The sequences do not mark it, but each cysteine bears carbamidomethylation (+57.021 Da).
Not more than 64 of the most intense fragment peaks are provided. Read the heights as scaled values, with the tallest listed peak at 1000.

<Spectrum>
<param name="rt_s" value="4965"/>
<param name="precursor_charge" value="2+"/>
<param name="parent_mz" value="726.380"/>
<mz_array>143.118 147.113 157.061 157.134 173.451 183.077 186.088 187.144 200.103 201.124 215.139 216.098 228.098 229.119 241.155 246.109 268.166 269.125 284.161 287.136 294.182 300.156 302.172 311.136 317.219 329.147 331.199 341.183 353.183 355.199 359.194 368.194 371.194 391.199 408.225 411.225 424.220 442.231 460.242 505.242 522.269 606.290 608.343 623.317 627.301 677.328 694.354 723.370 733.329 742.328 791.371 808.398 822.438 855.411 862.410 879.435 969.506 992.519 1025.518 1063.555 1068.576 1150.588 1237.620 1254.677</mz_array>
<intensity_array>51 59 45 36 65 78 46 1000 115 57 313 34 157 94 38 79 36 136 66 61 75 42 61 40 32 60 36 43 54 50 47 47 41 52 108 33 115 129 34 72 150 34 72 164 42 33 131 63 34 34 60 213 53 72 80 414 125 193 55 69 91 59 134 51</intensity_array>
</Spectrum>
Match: TLSSAIANATNNFK
Assignment confidence: 0.99
Runners-up: nothing close
Modified residues: none
Calculated monoisotopic mass: 1450.7416 Da
Share of listed intensity explained: 71%
Bonds covered: 12 of 13
Protein match: Large ribosomal subunit protein uL22 (rplV, Q8RIG0)
Matched peaks:
y1: 147.113
internal AN: 186.088
a2: 187.144
internal LS: 201.124
b2: 215.139
internal TN: 216.098
internal SSA-H2O: 228.098
internal SSA: 246.109
internal NAT-H2O: 269.125
b3-H2O: 284.161
internal NAT: 287.136
y2: 294.182
b3: 302.172
internal LSSA: 359.194
b4-H2O: 371.194
y3-NH3: 391.199
y3: 408.225
b5-H2O: 442.231
b5: 460.242
y4-NH3: 505.242
y4: 522.269
y5-NH3: 606.290
y5: 623.317
y6-NH3: 677.328
y6: 694.354
y7-NH3: 791.371
y7: 808.398
y8-NH3: 862.410
y8: 879.435
y9: 992.519
y10: 1063.555
y11: 1150.588
y12: 1237.620
Likely co-fragmented peptide: LDAEGILDTDYTK/2 at m/z 727.36, with b2 229.119, b3 300.156, y3 411.225, y5 627.301, y6 742.328, y7 855.411, y9 1025.518

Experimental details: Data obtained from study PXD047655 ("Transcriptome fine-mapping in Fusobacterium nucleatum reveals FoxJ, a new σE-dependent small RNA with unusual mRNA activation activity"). Species sampled: Fusobacterium nucleatum subsp. nucleatum ATCC 23726. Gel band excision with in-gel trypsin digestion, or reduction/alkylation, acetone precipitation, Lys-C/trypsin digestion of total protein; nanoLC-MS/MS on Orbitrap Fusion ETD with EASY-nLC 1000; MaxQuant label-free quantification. Conditions of this sample: strain: ATCC 23726; material: cells; genome: NZ_CP028109.1. For digestion, trypsin was used. MS instrument: Orbitrap Fusion | fragmentation: HCD.